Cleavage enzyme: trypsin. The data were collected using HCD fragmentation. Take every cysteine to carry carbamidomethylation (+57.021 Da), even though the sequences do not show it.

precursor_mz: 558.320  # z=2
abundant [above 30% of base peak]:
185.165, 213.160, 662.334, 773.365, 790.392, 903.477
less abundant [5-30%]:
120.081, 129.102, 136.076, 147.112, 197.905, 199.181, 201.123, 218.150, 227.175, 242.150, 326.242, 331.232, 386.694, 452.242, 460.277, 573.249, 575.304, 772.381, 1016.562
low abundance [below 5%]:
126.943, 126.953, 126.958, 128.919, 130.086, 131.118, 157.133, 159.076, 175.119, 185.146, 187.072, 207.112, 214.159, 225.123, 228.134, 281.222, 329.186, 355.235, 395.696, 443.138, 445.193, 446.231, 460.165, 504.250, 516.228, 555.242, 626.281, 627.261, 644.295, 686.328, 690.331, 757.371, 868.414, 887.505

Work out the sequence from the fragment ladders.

Since the precursor at m/z 558.320 has charge 2+, its neutral mass is 1114.625 Da.

y fragments, read from the C-terminus, starting with one water and one proton (19.018):
y1 147.112: +128.094 = K
y2 218.150: +71.038 = A
y3 331.232: +113.082 = L/I
y4 460.277: +129.045 = E
y5 575.304: +115.027 = D
y6 662.334: +87.030 = S
y7 790.392: +128.058 = Q
y8 903.477: +113.085 = L/I
y9 1016.562: +113.085 = L/I
Difference between MH+ and the last y ion: 99.07 = V

b ions, from the N-terminus, starting at a proton (1.007):
b2 213.160: +212.153 = a gap consistent with L/I + V
b3 326.242: +113.082 = L/I

The peptide comes out as VLIQSDELAK, calculated mass 1114.623 Da. The ladders do not distinguish L from I.

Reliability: 0.99
Interpreted peaks:
185.165 → a2+
903.477 → y8+
213.160 → b2+
662.334 → y6+
790.392 → y7+
773.365 → y7-NH3+
242.150 → internal IQ
199.181 → internal LI-CO
1016.562 → y9+
772.381 → y7-H2O+
129.102 → y1-H2O+
147.112 → y1+
460.277 → y4+
452.242 → y8++
331.232 → y3+
218.150 → y2+
575.304 → y5+
227.175 → internal LI
201.123 → y2-NH3+
386.694 → y7-H2O++
326.242 → b3+
130.086 → y1-NH3+
445.193 → internal SDEL
460.165 → internal QSDE
395.696 → y7++
355.235 → internal LIQ